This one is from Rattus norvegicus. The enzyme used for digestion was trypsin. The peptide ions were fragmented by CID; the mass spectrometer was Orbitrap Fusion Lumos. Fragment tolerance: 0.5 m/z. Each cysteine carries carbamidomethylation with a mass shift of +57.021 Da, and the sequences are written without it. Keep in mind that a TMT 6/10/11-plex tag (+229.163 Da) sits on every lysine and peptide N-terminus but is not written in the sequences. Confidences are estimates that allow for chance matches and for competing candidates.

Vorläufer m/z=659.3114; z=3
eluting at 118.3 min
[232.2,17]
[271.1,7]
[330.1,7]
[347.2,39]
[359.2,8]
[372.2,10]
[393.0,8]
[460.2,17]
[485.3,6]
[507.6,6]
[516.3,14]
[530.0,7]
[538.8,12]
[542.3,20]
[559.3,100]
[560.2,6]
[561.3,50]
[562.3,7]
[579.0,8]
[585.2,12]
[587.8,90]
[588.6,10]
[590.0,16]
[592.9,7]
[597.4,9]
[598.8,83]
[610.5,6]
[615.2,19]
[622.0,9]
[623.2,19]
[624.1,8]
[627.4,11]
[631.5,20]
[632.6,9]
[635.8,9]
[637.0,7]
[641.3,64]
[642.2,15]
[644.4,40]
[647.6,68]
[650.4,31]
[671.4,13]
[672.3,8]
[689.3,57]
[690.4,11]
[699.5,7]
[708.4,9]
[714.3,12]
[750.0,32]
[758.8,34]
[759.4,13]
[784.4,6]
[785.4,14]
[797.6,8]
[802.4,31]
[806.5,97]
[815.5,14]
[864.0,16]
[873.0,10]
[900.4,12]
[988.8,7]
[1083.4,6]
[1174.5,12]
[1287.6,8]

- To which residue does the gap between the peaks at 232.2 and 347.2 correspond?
  That is a gap of 115.0, so it matches aspartate (D) (residue mass 115.0).

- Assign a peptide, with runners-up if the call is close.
  EPEEADNCIQTLDGR (prob. 0.99)

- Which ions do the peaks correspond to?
  - y2, 232.2
- y3-17, 330.1
- y3, 347.2
- b1, 359.2
- y4, 460.2
- b7^2+, 507.6
- y9^2+, 538.8
- y5, 561.3
- y5 isotope, 562.3
- b3, 585.2
- b8^2+, 587.8
- y11-17^2+ or y11-18^2+, 623.2
- b9^2+, 644.4
- y6-18, 671.4
- y6, 689.3
- y6 isotope, 690.4
- b10-18^2+, 699.5
- b10^2+, 708.4
- b4, 714.3
- b11-18^2+, 750.0
- b11^2+, 758.8
- y7-18, 784.4
- b5, 785.4
- y7, 802.4
- b12-18^2+, 806.5
- b12^2+, 815.5
- b13-18^2+, 864.0
- b13^2+, 873.0
- b6, 900.4
- b8, 1174.5
- b9, 1287.6